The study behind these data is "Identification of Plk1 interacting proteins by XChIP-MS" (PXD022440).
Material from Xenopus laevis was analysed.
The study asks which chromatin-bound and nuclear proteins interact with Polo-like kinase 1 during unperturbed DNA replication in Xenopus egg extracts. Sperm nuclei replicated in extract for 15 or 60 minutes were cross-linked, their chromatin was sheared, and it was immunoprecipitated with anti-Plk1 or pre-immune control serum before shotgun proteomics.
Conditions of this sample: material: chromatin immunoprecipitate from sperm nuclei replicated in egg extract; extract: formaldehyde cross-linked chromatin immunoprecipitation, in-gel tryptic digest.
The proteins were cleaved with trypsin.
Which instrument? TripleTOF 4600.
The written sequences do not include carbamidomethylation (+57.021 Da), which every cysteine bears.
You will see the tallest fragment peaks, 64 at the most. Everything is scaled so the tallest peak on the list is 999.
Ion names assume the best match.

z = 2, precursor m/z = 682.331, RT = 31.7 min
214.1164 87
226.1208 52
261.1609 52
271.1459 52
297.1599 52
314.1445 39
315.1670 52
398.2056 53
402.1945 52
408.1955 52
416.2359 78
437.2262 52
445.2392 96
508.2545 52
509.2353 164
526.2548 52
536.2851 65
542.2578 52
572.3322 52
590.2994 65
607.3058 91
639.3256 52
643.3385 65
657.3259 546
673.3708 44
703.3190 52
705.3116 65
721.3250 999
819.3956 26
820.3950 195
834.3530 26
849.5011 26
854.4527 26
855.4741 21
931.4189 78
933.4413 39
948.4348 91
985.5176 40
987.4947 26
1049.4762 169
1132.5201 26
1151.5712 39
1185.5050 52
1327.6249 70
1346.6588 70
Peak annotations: 261.1609 (y2), 408.1955 (y3), 509.2353 (y4), 721.3250 (y6), 820.3950 (y7), 948.4348 (y8), 1049.4762 (y9), 214.1164 (b3), 315.1670 (b4), 643.3385 (b7), 445.2392 (y4-CH4SO), 703.3190 (y6-H2O), 931.4189 (y8-NH3), 1132.5201 (y10-H2O), 297.1599 (b4-H2O), 398.2056 (b5-H2O), 526.2548 (b6-H2O)
Putative peptide: AAATTQVPDTM(ox)NK - confident
Molecular formula: C55H94N16O22S; Monoisotopic mass: 1362.6449 Da; Cleavages seen: 8 of 12; Observed mass: 1362.647 Da